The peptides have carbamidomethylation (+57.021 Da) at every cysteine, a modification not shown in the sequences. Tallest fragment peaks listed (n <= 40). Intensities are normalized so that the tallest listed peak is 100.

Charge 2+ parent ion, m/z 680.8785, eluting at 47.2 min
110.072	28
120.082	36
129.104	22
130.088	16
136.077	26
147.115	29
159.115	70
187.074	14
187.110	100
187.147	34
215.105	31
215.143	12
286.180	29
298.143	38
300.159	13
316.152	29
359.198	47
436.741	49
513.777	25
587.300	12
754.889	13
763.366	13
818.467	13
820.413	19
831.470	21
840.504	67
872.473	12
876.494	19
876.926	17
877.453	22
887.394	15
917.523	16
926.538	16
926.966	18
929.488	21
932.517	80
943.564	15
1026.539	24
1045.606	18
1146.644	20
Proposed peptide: DVTITNDGATILK [99%]
Chemical formula: C58H101N15O22; Monoisotopic mass: 1359.7246 Da; Neutral mass: 1359.742 Da; Peptide ends: one end was not made by the enzyme
Peak assignments: 147.12 is y1 | 831.47 is y8 | 932.52 is y9 | 1045.61 is y10 | 1146.64 is y11 | 215.11 is b2 | 316.15 is b3 | 887.39 is b9 | 129.10 is y1-18 | 130.09 is y1-17 | 298.14 is b3-18 | 187.11 is a2 | 286.18 is int ATI

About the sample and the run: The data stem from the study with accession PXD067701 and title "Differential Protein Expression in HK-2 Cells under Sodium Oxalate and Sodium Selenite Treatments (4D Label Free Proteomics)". The specimen is from Homo sapiens. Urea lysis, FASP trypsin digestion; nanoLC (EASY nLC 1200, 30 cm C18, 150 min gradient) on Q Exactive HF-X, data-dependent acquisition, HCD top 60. The digestion used trypsin. Fragmentation was carried out by HCD.